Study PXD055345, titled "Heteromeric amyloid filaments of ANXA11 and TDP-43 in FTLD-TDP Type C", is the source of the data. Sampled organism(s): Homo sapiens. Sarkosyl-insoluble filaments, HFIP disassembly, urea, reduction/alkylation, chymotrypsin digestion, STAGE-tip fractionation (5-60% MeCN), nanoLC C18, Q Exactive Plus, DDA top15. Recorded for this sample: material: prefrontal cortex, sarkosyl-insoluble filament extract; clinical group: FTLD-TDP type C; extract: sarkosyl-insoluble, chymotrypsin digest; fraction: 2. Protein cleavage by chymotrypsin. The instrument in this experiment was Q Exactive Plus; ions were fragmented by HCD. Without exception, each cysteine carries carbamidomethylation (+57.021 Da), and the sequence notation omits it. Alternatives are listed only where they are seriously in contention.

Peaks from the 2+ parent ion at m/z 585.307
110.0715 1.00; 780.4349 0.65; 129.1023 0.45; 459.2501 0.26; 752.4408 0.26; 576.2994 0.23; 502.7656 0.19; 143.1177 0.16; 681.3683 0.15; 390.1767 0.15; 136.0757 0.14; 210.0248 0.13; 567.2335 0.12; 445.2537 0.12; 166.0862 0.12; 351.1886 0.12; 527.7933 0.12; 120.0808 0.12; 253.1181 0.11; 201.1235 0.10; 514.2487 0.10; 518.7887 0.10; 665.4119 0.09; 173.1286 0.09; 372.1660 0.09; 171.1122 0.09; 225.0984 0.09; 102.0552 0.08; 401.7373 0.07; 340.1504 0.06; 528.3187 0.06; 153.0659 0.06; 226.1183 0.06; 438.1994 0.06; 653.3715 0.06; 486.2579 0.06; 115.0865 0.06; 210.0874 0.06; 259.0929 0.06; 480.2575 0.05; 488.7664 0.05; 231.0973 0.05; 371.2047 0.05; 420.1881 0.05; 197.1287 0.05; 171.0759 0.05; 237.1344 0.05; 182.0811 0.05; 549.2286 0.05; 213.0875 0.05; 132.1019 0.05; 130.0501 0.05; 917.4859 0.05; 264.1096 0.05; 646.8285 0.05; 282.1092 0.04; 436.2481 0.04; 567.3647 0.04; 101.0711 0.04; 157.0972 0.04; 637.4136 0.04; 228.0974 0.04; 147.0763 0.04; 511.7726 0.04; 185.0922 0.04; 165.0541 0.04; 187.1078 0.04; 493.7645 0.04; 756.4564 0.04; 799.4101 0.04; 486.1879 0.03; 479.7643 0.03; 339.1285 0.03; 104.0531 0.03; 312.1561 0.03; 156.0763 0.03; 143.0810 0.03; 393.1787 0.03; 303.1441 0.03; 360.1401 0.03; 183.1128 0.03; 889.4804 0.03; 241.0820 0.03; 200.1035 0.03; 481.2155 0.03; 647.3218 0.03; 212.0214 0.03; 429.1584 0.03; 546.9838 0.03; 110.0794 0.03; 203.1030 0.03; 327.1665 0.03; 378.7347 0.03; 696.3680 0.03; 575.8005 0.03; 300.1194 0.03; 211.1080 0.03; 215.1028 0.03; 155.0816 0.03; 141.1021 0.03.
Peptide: DVRPGGVVHSF - firm
PTMs: none
Chemical formula: C52H80N16O15
Theoretical neutral mass: 1168.5989 Da
Explained intensity: 53%
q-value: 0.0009
Protein: Myeloid-derived growth factor (MYDGF, Q969H8)
Protein positions: 41-51
Species: Homo sapiens
Precursor neutral mass: 1168.599 Da
Assigned peaks: immonium H at 110.0715, b_8 at 780.4349, GV-CO internal at 129.1023, b_9^2 at 459.2501, a_8 at 752.4408, parent-H2O^2 at 576.2994, b_10^2 at 502.7656, b_7 at 681.3683, y_3 at 390.1767, y_1 at 166.0862, y_10^2 at 527.7933, immonium F at 120.0808, y_2 at 253.1181, y_10-H2O^2 at 518.7887, y_3-H2O at 372.1660, HS internal at 225.0984, a_7 at 653.3715, b_3 at 371.2047, VH internal at 237.1344, GV internal at 157.0972, a_2 at 187.1078, b_10-H2O^2 at 493.7645, y_8 at 799.4101, b_2 at 215.1028, PG internal at 155.0816